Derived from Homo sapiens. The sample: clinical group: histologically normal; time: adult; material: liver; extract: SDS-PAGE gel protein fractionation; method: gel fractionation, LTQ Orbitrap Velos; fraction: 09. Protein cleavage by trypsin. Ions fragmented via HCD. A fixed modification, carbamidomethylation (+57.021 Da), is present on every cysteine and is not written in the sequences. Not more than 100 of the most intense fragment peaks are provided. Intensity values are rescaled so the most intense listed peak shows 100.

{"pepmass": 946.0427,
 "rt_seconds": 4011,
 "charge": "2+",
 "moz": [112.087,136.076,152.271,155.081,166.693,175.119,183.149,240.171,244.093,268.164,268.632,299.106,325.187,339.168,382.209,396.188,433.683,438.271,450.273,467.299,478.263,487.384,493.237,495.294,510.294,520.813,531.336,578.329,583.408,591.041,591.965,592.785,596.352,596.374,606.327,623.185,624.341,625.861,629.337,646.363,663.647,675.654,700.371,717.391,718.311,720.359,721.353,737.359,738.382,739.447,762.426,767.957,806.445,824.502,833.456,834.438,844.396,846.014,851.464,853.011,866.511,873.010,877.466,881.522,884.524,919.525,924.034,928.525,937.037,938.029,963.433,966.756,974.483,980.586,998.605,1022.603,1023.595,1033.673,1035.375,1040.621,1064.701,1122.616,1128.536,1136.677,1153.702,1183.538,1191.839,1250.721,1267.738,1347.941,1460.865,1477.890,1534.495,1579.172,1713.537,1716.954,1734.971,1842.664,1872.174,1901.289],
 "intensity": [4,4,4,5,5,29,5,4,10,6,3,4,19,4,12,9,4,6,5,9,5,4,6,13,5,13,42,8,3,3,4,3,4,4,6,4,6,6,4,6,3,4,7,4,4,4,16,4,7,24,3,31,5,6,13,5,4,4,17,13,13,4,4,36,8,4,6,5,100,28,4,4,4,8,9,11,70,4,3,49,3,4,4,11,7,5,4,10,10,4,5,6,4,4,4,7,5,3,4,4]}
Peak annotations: y1 at 175.119, y4 at 531.336, y5 at 646.363, y6 at 717.391, y9 at 1040.621, y9(2+) at 520.813, y10 at 1153.702, y11 at 1267.738, y13 at 1477.890, y13(2+) at 739.447, y14(2+) at 767.957, y15(2+) at 824.502, y16(2+) at 853.011, y17(2+) at 881.522, b3 at 244.093, b7 at 624.341, b8 at 738.382, b9 at 851.464, b17 at 1716.954, y5-NH3 at 629.337, y6-NH3 at 700.371, y9-H2O at 1022.603, y9-NH3 at 1023.595, y10-NH3 at 1136.677, y11-NH3 at 1250.721, y11-NH3(2+) at 625.861, y13-NH3 at 1460.865, y17-NH3(2+) at 873.010, b4-H2O at 339.168, b5-H2O at 396.188, b6-H2O at 493.237, b7-H2O at 606.327, b8-H2O at 720.359, b8-NH3 at 721.353, b9-H2O at 833.456, b9-NH3 at 834.438, precursor-H2O(2+) at 937.037, int GP at 155.081, int LGP at 268.164, int PLN at 325.187, int GPLN at 382.209, int PLNI at 438.271, int PLLAD at 510.294, R-NH3 immonium at 112.087
Peptide matches:
#1 EGGLGPLNIPLLADVTRR (prob. 99%)
Modifications: none | Species: Homo sapiens